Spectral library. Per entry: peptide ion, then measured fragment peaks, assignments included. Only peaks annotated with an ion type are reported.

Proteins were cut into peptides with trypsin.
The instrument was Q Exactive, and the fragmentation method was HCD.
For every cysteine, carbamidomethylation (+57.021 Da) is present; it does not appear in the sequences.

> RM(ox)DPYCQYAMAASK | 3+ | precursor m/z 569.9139
129.1022 [1597] = y1-H2O
130.0862 [703] = y1-NH3
133.0429 [3928] = imm C(cam)
136.0756 [9999] = imm Y
147.1126 [1455] = y1
216.1339 [532] = y2-H2O
234.1444 [1970] = y2
274.1211 [532] = int AMA
305.1815 [1269] = y3
355.1719 [1105] = b3-CH4SO
376.2183 [1909] = y4
419.1702 [2549] = b3
452.2243 [490] = b4-CH4SO
507.2596 [1002] = y5
516.2231 [2290] = b4
578.2960 [1992] = y6
615.2876 [834] = b5-CH4SO
651.2916 [648] = a5
679.2856 [2785] = b5
741.3599 [1365] = y7
852.3905 [510] = y8-NH3
869.4179 [506] = y8
967.3752 [554] = b7
Reliability: 85%
Runners-up: RMDPYCQYAM(ox)AASK (confidence 10%)

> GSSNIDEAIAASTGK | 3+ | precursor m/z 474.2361
102.0551 [1600] = imm E
117.0659 [2034] = a2
129.1022 [7142] = y1-H2O
130.0862 [3215] = y1-NH3
145.0607 [2104] = b2
147.1126 [5211] = y1
186.1233 [1306] = y2-H2O
187.1075 [1404] = y2-NH3
204.1341 [4835] = y2
305.1813 [2409] = y3
316.1139 [1254] = int DEA
392.2133 [4007] = y4
459.2201 [739] = b5
463.2505 [4609] = y5
534.2875 [9999] = y6
647.3706 [2056] = y7
703.2867 [867] = b7
718.4052 [843] = y8
774.3279 [1048] = b8
Reliability: 99%

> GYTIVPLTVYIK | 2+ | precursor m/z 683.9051
129.1023 [4089] = y1-H2O
130.0864 [1650] = y1-NH3
136.0757 [5698] = imm Y
147.1128 [2607] = y1
169.1337 [956] = int VP-CO
173.1283 [804] = int TV-CO
183.1492 [1629] = int PL-CO
185.1649 [1442] = int IV-CO
187.1440 [4609] = int TI-CO
193.0971 [4223] = a2
197.1286 [912] = int VP
201.1232 [1211] = int TV
211.1444 [1321] = int PL
213.1596 [951] = int IV
215.1390 [4257] = int TI
221.0923 [3171] = b2
249.1594 [817] = int YI-CO
260.1970 [1481] = y2
277.1546 [816] = int YI
304.1290 [7621] = b3-H2O
322.1394 [6225] = b3
364.1864 [1005] = int TVY
411.2593 [1609] = int TIVP
417.2134 [3210] = b4-H2O
417.2592 [851] = y7(2+)
423.2603 [2430] = y3
435.2235 [1647] = b4
516.2816 [783] = b5-H2O
574.3237 [2287] = int PLTVY
623.3745 [828] = y5
687.4062 [1029] = int PLTVYI
833.5125 [9999] = y7
932.5792 [2154] = y8
1045.6624 [707] = y9
Reliability: 99%

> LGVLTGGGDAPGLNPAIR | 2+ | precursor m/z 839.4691
171.1126 [1915] = b2
175.1187 [2171] = y1
185.1647 [506] = int VL-CO
187.1439 [810] = int LT-CO
197.1282 [561] = int LT-H2O
213.1593 [488] = int VL
215.1388 [1551] = int LT
226.1183 [625] = int APG
242.1857 [453] = a3
254.1495 [626] = int LTG-H2O
270.1807 [8617] = b3
272.1599 [1033] = int LTG
287.0986 [483] = int GGGD
288.2030 [455] = y2
355.2697 [1505] = a4
371.2282 [1230] = int GVLT
382.2078 [838] = int PGLN
383.2643 [453] = b4
439.2655 [600] = y4-NH3
456.2919 [3908] = y4
466.3022 [652] = b5-H2O
484.3104 [422] = b5
553.3067 [415] = y5-NH3
570.3344 [1758] = y5
740.4425 [674] = y7
820.4675 [555] = y8-NH3
823.4297 [444] = b10-H2O
837.4927 [9999] = y8
908.5300 [6952] = y9
1023.5574 [1203] = y10
1080.5782 [1732] = y11
1137.6002 [2778] = y12
1194.6217 [8139] = y13
1195.6244 [8808] = y13 M+1
1295.6699 [6777] = y14
1296.6727 [8075] = y14 M+1
1408.7518 [909] = y15
1409.7560 [1174] = y15 M+1
Reliability: 99%

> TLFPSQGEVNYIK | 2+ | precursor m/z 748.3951
120.0810 [6996] = imm F
129.1024 [1655] = y1-H2O
130.0863 [1106] = y1-NH3
136.0757 [1972] = imm Y
147.1128 [1891] = y1
157.0970 [745] = int PS-CO
185.0921 [1305] = int PS
187.1441 [9999] = a2
197.1286 [323] = b2-H2O
201.1234 [176] = int EV-CO
214.1189 [180] = int VN
215.1390 [8857] = b2
216.0978 [499] = int SQ
217.1338 [555] = int FP-CO
229.1185 [187] = int EV
245.1286 [533] = int FP
260.1969 [926] = y2
278.1115 [283] = int NY
295.1396 [744] = int PSQ-H2O
313.1502 [355] = int PSQ
423.2614 [598] = y3
499.2144 [569] = int PSQGE
520.2772 [200] = y4-NH3
537.3026 [932] = y4
559.2834 [309] = y10-NH3(2+)
567.7933 [3149] = y10(2+)
598.2834 [489] = int PSQGEV
636.3708 [732] = y5
641.3279 [1526] = y11(2+)
822.4347 [2064] = y7
933.4723 [649] = y8-NH3
950.4951 [915] = y8
1037.5255 [2041] = y9
1117.5494 [494] = y10-NH3
1134.5796 [4397] = y10
1281.6537 [840] = y11
Reliability: 99%

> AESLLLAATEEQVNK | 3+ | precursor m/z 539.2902
129.1022 [5785] = y1-H2O
130.0862 [1980] = y1-NH3
147.1126 [3675] = y1
173.0919 [9999] = a2
201.0868 [5807] = b2
244.1291 [1978] = y2-NH3
261.1554 [5897] = y2
270.1080 [2305] = b3-H2O
288.1188 [2599] = b3
296.1968 [1849] = int SLL-H2O
314.2071 [5064] = int SLL
360.2234 [2871] = y3
383.1920 [2246] = b4-H2O
401.2021 [1669] = b4
471.2539 [1408] = y4-NH3
488.2807 [1421] = y4
496.2756 [1468] = b5-H2O
514.2880 [2110] = b5
617.3249 [4851] = y5
627.3707 [1524] = b6
746.3664 [4204] = y6
847.4152 [4155] = y7
918.4520 [2271] = y8
971.4764 [2560] = y9-H2O
989.4883 [2181] = y9
Reliability: 99%